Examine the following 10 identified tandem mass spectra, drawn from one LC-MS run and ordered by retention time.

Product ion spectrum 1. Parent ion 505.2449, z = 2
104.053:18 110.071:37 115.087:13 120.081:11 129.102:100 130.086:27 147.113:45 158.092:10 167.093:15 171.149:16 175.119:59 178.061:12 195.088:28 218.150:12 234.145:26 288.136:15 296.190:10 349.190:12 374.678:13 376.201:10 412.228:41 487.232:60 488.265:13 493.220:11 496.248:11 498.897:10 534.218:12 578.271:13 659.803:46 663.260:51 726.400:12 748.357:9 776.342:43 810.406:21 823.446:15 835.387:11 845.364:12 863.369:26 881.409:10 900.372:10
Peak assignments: y1-H2O at 129.102; b5 at 663.260; y1 at 147.113; b6 at 776.342; y1-NH3 at 130.086; y2 at 234.145; b7 at 863.369; imm(M) at 104.053; b4 at 534.218; b7-H2O at 845.364
Suggested sequence: MMRDELSK, probability 99%

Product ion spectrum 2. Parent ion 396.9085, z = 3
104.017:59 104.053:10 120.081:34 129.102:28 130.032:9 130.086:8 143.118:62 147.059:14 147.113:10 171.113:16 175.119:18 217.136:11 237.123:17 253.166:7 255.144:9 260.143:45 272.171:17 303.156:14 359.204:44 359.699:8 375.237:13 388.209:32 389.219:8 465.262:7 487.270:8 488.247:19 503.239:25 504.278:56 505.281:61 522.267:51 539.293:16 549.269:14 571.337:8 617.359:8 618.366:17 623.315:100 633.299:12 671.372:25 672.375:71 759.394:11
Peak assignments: imm(F) at 120.081; y1-H2O at 129.102; b3-H2O++ at 175.119; y1 at 147.113; y1-NH3 at 130.086; b5 at 571.337; b2-NH3 at 253.166; b8++ at 465.262
Suggested sequence: LRPFGKTELK, probability 90%

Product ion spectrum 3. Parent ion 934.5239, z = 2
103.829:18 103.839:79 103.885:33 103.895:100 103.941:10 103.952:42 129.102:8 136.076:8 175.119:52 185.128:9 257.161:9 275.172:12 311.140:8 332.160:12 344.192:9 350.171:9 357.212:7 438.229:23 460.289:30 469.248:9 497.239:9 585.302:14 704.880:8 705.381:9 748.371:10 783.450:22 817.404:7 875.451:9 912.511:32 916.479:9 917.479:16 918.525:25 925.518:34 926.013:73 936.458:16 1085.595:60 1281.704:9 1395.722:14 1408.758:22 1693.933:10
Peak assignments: parent-NH3++ at 926.013; y10 at 1085.595; y1 at 175.119; parent-H2O++ at 925.518; y4 at 460.289; b14 at 1408.758; b8 at 783.450; y13-NH3 at 1395.722; b17 at 1693.933; y3-NH3 at 344.192; y2-NH3 at 257.161; y8 at 875.451; b2 at 185.128; y12-NH3 at 1281.704; b14++ isotope at 705.381; b14++ at 704.880; b4 at 357.212
Suggested sequence: IAATVNGRPITANEVSVR, probability 90%

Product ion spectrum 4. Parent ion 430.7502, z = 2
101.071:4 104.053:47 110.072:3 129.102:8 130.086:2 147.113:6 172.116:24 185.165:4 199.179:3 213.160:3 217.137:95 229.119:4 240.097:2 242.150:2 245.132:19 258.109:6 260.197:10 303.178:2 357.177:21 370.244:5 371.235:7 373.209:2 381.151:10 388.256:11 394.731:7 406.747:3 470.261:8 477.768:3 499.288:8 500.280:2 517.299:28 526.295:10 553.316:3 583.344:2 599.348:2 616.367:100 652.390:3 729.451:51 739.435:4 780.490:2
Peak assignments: y5 at 616.367; a2 at 217.137; y6 at 729.451; imm(M) at 104.053; y4 at 517.299; int. VEQ at 357.177; b2 at 245.132; y3 at 388.256; y2 at 260.197; int. LVEQ at 470.261; y4-H2O at 499.288; y1-H2O at 129.102; int. EQ at 258.109; y1 at 147.113; y3-H2O at 370.244; imm(Q) at 101.071; int. LV-CO at 185.165; int. VE at 229.119; int. LV at 213.160; y1-NH3 at 130.086; int. QL at 242.150; int. EQ-H2O at 240.097
Suggested sequence: MLVEQLK, probability 99%

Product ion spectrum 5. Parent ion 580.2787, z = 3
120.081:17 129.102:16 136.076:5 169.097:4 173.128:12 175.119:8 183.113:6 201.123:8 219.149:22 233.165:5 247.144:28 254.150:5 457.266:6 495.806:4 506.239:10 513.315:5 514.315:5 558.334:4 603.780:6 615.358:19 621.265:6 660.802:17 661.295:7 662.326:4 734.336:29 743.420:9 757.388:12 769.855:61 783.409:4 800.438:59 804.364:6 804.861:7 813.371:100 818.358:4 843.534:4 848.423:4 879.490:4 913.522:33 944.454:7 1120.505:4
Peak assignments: y14++ at 813.371; y13++ at 769.855; y12++ at 734.336; imm(F) at 120.081; y11++ at 660.802; a2 at 173.128; y4 at 506.239; y1 at 175.119; b2 at 201.123; y14-NH3++ at 804.861; y14-H2O++ at 804.364; y5 at 621.265; b2-H2O at 183.113; y10++ at 603.780; b3-H2O at 254.150
Suggested sequence: ISAFNSRENVDEVCR, probability 99%
Probably co-isolated: VFIGQGQAIAR (2+, m/z 580.33): b2 at 247.144; y5 at 558.334; y6 at 615.358; y7 at 743.420; y8 at 800.438; y9 at 913.522

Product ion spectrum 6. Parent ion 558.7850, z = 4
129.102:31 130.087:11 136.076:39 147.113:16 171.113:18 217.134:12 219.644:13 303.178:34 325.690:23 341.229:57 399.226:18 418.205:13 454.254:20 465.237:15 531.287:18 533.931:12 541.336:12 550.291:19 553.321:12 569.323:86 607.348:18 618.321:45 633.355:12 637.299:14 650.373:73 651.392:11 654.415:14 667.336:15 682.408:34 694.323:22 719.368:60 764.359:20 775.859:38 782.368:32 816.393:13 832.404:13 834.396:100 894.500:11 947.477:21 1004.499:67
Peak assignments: b5 at 569.323; b3 at 341.229; imm(Y) at 136.076; y13++ at 775.859; b6 at 682.408; y1-H2O at 129.102; y12++ at 694.323; y1 at 147.113; b11++ at 667.336; y11++ at 637.299; a6 at 654.415; y14++ at 832.404; b4++ at 219.644; b13+++ at 533.931; y1-NH3 at 130.087
Suggested sequence: RAIPMIYNKMDHEVQGAMK, probability 99%
Probably co-isolated: LGLDTSLDQR (2+, m/z 559.30): b2 at 171.113; y2 at 303.178; b4 at 399.226; y3 at 418.205; y4 at 531.287; y5 at 618.321; y6 at 719.368; y7 at 834.396; y8 at 947.477; y9 at 1004.499

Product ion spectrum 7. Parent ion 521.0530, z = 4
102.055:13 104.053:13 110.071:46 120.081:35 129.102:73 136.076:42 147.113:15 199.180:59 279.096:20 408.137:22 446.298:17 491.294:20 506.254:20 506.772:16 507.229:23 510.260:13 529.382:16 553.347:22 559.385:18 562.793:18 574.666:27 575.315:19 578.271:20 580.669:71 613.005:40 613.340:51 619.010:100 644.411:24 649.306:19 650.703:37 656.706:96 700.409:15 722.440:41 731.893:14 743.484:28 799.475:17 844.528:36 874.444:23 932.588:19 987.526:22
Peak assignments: y17+++ at 656.706; y1-H2O at 129.102; imm(Y) at 136.076; y6 at 722.440; imm(F) at 120.081; y8 at 932.588; b10++ at 575.315; y5 at 559.385; y4 at 446.298; y1 at 147.113
Suggested sequence: IQDKFFAGKNPLYISVIK, probability 90%
Probably co-isolated: IIDVRGVAFEHTVDLLRK (4+, m/z 521.05): y4 at 529.382; y5 at 644.411; y6 at 743.484; y7 at 844.528

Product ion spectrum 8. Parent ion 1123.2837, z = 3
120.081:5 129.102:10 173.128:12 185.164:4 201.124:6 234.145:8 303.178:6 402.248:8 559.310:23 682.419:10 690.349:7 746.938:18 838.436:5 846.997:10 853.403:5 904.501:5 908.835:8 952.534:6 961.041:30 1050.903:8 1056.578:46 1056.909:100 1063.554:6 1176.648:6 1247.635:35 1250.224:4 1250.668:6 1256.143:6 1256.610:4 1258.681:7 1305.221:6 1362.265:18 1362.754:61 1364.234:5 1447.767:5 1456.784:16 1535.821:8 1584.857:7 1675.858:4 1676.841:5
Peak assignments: y29+++ isotope at 1056.909; y29+++ at 1056.578; y11 at 1247.635; b18++ at 961.041; y5 at 559.310; a2 at 173.128; b16++ at 846.997; y1-H2O at 129.102; y2 at 234.145; y28++ at 1535.821; y6 at 690.349; b2 at 201.124; y9 at 1063.554; b18-NH3++ at 952.534; imm(F) at 120.081; y15++ at 838.436; y13 at 1447.767; y7 at 853.403; y15 at 1675.858
Suggested sequence: SLPPAAVNGIRFVLKEPMSLPSPIYMPIDSK, probability 90%

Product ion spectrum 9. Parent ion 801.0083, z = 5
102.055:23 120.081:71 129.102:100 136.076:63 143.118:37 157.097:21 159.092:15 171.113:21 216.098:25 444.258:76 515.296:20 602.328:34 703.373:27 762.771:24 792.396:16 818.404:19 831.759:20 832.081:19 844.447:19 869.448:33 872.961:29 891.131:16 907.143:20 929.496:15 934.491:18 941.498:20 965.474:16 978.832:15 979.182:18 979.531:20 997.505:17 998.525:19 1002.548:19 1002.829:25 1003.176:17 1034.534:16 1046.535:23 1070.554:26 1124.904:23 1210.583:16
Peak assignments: a2 at 129.102; y4 at 444.258; imm(F) at 120.081; imm(Y) at 136.076; int. AV-CO at 143.118; y6 at 602.328; y24+++ at 869.448; y7 at 703.373; y30+++ at 1070.554; int. NT at 216.098; imm(E) at 102.055; y31+++ at 1124.904; int. AV at 171.113; b2 at 157.097; y25+++ at 907.143; y5 at 515.296; y23+++ at 831.759; y8 at 818.404; b8 at 792.396; y9 at 965.474; y27+++ at 978.832
Suggested sequence: GVNTSAVYGFANTLLGILEHERPTHIAACFDTSAPTAR, probability 90%

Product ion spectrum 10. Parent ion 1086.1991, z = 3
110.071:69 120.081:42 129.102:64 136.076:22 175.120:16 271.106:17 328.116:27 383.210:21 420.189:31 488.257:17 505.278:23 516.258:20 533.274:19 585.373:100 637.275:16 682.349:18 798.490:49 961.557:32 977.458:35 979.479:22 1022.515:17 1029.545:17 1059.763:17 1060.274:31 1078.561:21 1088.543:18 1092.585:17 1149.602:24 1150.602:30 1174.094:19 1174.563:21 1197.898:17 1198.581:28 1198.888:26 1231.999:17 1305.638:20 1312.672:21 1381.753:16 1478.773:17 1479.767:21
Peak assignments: y5 at 585.373; y8 at 798.490; imm(F) at 120.081; y9 at 961.557; b4 at 420.189; y11 isotope at 1150.602; y11 at 1149.602; a5 at 505.278; imm(Y) at 136.076; int. PWV at 383.210; y24-NH3++ at 1305.638; b5 at 533.274; y10 at 1092.585; y1 at 175.120
Suggested sequence: TFNGIPWVWCELANFGGNTGMYGGVPLLSR, probability 90%

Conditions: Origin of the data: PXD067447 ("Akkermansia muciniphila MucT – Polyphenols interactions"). Derived from Akkermansia muciniphila ATCC BAA-835. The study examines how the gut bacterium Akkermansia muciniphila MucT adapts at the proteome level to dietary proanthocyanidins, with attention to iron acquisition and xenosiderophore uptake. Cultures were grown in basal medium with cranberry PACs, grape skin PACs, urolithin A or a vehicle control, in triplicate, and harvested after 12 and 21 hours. Proteolytic enzyme: trypsin. These are HCD spectra acquired on Orbitrap Exploris 480.